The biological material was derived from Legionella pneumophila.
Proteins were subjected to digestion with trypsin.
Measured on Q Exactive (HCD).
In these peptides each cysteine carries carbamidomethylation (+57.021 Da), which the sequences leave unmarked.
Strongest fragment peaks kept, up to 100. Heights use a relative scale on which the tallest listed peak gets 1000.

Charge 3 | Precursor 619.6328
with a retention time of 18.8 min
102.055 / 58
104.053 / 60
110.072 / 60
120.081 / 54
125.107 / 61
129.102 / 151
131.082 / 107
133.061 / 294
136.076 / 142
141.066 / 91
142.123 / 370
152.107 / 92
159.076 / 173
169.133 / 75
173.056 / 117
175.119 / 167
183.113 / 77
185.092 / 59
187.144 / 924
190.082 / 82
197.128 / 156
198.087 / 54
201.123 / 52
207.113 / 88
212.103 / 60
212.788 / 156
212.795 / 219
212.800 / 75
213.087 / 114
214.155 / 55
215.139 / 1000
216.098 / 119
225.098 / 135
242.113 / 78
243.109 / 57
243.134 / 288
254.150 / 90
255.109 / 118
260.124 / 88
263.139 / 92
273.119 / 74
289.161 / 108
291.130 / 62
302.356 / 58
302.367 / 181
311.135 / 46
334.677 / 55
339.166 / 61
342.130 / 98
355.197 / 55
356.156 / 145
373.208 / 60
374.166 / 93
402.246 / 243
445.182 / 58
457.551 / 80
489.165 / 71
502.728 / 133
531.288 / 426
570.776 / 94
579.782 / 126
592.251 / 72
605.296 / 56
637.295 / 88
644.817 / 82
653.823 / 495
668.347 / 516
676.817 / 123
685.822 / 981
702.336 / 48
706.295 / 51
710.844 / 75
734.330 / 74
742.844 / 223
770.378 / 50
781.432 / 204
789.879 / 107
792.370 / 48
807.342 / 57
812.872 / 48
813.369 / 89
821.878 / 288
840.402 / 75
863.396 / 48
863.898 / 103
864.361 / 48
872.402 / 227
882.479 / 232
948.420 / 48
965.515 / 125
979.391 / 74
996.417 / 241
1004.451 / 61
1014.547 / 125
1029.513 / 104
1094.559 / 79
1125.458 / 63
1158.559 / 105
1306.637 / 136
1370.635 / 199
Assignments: y1 = 175.119; y2 = 289.161; y3 = 402.246; y4 = 531.288; y5 = 668.347; y5++ = 334.677; y6 = 781.432; y7 = 882.479; y8 = 1029.513; y9 = 1158.559; y9++ = 579.782; y10++ = 637.295; y11 = 1370.635; y11++ = 685.822; y12++ = 742.844; y14++ = 821.878; y15++ = 872.402; b2 = 215.139; b4 = 373.208; y8-CH4SO = 965.515; y9-CH4SO = 1094.559; y9-H2O++ = 570.776; y10-CH4SO++ = 605.296; y11-CH4SO = 1306.637; y11-CH4SO++ = 653.823; y11-H2O++ = 676.817; y12-CH4SO++ = 710.844; y12-NH3++ = 734.330; y14-CH4SO++ = 789.879; y14-H2O++ = 812.872; y14-NH3++ = 813.369; y15-CH4SO++ = 840.402; y15-H2O++ = 863.396; b2-H2O = 197.128; b3-H2O = 254.150; b4-H2O = 355.197; a2 = 187.144; internal-TG-CO = 131.082; internal-TG-H2O = 141.066; internal-TG = 159.076; internal-PD-CO = 185.092; internal-TN-H2O = 198.087; internal-NP = 212.103; internal-PD = 213.087; internal-TN = 216.098; internal-TGT-H2O = 242.113; internal-EL = 243.134; internal-GTN-H2O = 255.109; internal-TGT = 260.124; internal-GTN = 273.119; internal-PDE = 342.130; internal-TGTN = 374.166; internal-PDEM(+15.99) = 489.165; imm E = 102.055; imm M = 104.053; imm H = 110.072
Suggested sequence: ITGTNPDEM(+15.99)TLHELNR [99%]
Matched intensity: 69%
Bonds covered: 14 of 15
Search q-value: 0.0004
Protein match: Permease (lptG, A0A128NSS4)
Position in protein: 237-252